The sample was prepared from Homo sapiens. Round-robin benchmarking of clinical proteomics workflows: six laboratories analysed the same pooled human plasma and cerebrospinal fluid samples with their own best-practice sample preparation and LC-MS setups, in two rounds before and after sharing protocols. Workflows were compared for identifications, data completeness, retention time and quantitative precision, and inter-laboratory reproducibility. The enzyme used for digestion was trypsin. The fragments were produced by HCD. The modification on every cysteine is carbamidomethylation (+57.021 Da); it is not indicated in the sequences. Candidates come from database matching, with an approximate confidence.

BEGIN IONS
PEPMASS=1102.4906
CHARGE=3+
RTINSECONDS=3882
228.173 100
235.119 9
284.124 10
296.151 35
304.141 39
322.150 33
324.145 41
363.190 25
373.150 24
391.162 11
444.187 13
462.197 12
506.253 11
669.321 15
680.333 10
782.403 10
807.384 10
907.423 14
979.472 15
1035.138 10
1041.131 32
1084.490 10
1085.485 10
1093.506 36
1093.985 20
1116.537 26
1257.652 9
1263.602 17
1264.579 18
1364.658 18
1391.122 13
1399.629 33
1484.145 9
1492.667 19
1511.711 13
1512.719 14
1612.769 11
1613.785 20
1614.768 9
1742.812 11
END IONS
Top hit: SPHWGSTYSVSVVETDYDQYALLYSQGSK and a calcium ion in place of two protons (+37.947 Da), position not fixed by the fragments
Match confidence: uncertain
Next best: none close
Neutral mass: 3304.450 Da
What each peak is:
- b3-H2O, 304.141
- b3, 322.150
- y5, 506.253
- y6, 669.321
- y7, 782.403
- y27 3+, 1041.131
- b10-H2O, 1084.490
- b10-H2O M+1, 1085.485
- y19-NH3 2+, 1093.985
- y11, 1257.652
- y25-NH3 2+, 1391.122
- y25 2+, 1399.629
- y26-NH3 2+, 1484.145
- y26 2+, 1492.667